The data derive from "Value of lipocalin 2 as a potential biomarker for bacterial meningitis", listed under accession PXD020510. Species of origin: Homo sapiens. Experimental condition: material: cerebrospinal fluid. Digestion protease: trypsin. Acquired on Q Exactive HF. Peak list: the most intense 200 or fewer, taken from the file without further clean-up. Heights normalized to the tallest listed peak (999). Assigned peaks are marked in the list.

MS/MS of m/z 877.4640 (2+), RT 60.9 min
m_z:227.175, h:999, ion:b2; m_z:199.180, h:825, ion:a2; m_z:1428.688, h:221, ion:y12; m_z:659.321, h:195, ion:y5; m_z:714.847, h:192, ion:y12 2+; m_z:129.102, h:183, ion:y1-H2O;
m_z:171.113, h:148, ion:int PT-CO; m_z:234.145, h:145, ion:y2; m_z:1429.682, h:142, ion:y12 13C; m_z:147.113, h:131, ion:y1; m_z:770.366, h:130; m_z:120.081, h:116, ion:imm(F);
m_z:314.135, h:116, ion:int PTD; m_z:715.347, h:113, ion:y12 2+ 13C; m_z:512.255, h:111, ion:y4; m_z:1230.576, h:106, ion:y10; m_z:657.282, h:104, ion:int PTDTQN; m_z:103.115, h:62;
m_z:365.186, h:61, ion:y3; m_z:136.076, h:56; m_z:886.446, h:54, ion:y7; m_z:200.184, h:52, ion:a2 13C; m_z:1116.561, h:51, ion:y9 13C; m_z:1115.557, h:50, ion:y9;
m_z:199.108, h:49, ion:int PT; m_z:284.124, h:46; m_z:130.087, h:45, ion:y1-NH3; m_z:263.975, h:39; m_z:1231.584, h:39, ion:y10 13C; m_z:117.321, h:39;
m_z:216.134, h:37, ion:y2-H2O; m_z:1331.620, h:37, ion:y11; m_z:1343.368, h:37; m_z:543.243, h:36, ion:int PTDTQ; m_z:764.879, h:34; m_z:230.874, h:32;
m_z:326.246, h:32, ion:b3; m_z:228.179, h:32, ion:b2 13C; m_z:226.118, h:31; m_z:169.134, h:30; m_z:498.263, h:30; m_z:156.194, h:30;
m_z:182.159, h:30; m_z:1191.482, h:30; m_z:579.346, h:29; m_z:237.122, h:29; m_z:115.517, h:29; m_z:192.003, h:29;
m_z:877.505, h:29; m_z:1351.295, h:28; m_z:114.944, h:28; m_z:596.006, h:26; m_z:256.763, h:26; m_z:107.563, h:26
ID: IIVPTDTQNIFFMSK, 0.99
Mass error: +0.8 ppm | Matched intensity: 83% | Backbone bonds with an ion: 11 of 14 | Species: Homo sapiens | Precursor neutral mass: 1752.913 Da | Cleavage: one end was not made by the enzyme | Order not fixed by the main ion series: T7-Q8, N9-I10